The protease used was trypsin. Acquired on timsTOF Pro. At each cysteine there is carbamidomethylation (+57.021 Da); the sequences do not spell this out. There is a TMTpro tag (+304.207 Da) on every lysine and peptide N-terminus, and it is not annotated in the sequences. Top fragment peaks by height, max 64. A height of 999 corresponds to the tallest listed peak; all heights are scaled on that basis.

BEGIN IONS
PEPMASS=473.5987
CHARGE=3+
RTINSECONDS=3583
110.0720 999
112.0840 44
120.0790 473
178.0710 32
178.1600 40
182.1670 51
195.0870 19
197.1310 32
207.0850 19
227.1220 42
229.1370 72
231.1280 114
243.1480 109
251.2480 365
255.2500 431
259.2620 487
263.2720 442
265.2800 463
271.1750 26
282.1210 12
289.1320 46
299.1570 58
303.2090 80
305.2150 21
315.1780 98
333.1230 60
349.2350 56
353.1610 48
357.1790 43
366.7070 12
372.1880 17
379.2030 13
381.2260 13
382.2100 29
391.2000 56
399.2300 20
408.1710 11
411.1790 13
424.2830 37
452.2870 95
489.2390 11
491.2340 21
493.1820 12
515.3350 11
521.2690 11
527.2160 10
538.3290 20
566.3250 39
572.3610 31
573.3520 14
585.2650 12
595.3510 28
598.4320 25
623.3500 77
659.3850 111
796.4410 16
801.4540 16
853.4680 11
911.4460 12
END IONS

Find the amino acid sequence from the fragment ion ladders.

The neutral mass calculated from the precursor m/z 473.5987 and charge 3+ is 1417.774 Da.

y series, C-terminal end first, starting from the mass of water plus a proton (19.018):
y? 515.3350: +496.3172 = a stretch that the mass alone does not identify
y? 572.3610: +57.0260 = G
y? 659.3850: +87.0240 = S
y? 796.4410: +137.0560 = H
y? 853.4680: +57.0270 = G
Delta mass, final y ion to intact peptide (MH+): 565.31 = possibly F + N, after taking off the terminal +304.21

From the N-terminus, the b series, with one proton (1.007) as its origin:
b1 452.2870: +451.2797 = F with the terminal +304.21
b2 566.3250: +114.0380 = N
b3 623.3500: +57.0250 = G

These steps get as far as FNGHSG{496.3172}, leaving the gaps open.

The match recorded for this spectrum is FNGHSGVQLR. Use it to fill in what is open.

VQLR accounts for the 496.3172 gap (calc. 496.312).
Total: 1417.775 Da calculated, 1417.774 Da from the precursor.

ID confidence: confident
Ion assignments: 110.07 is imm. H | 120.08 is imm. F | 659.39 is y6 | 452.29 is b1 | 623.35 is b3 | 566.33 is b2 | 424.28 is a1 | 572.36 is y5 | 595.35 is a3 | 271.18 is y2-NH3 | 305.22 is intact tag | 538.33 is a2 | 399.23 is y3-NH3 | 372.19 is b4-NH3^2+ | 796.44 is y7 | 282.12 is internal GHS | 853.47 is y8 | 515.34 is y4